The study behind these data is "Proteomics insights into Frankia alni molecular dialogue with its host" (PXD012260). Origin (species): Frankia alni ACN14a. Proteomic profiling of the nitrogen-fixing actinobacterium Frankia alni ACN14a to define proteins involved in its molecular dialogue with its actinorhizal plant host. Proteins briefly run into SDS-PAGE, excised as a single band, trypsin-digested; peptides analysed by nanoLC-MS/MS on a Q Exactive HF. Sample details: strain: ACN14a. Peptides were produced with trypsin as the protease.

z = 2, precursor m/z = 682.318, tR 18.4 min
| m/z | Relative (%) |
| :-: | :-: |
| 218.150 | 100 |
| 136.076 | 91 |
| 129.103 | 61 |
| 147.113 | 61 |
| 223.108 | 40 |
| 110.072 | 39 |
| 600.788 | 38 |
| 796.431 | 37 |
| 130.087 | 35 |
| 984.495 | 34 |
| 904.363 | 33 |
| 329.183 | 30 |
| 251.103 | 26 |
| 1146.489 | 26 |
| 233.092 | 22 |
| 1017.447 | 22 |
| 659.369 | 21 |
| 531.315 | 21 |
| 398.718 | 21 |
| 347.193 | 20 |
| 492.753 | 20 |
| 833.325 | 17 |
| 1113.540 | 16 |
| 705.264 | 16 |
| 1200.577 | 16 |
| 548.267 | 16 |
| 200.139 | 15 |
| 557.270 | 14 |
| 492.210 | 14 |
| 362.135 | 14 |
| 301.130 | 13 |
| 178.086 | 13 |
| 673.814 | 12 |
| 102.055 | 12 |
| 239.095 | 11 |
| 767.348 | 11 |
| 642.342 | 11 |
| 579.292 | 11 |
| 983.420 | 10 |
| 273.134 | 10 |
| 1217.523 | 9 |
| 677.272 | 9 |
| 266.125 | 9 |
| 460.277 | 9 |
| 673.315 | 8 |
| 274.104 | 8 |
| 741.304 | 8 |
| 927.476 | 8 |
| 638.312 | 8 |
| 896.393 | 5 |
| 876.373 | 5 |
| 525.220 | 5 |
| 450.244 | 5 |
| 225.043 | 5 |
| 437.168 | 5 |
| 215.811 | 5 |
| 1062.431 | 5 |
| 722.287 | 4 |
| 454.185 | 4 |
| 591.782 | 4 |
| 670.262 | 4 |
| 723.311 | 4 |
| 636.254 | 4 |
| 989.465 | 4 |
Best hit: YSEGMHQAIEAK
Probability correct: 99%
Mods: none; Elemental formula: C58H90N16O20S; Theoretical neutral mass: 1362.6238 Da; Backbone bonds with an ion: 11 of 11; Protein: Protein translocase subunit SecA (secA, Q0RR55); Residues: 329-340
Assigned peaks: [(147.113, "y1"), (218.150, "y2"), (347.193, "y3"), (460.277, "y4"), (531.315, "y5"), (659.369, "y6"), (796.431, "y7"), (398.718, "y7++"), (927.476, "y8"), (984.495, "y9"), (492.753, "y9++"), (1113.540, "y10"), (557.270, "y10++"), (1200.577, "y11"), (600.788, "y11++"), (251.103, "b2"), (437.168, "b4"), (705.264, "b6"), (833.325, "b7"), (904.363, "b8"), (1017.447, "b9"), (1146.489, "b10"), (1217.523, "b11"), (129.103, "y1-H2O"), (130.087, "y1-NH3"), (200.139, "y2-H2O"), (329.183, "y3-H2O"), (642.342, "y6-NH3"), (548.267, "y10-H2O++"), (591.782, "y11-H2O++"), (233.092, "b2-H2O"), (362.135, "b3-H2O"), (223.108, "a2"), (677.272, "a6"), (876.373, "a8"), (673.315, "p-H2O++"), (673.814, "p-NH3++"), (266.125, "HQ internal"), (274.104, "SEG internal"), (450.244, "HQAI internal"), (454.185, "GMHQ internal"), (102.055, "imm. E"), (110.072, "imm. H"), (136.076, "imm. Y")]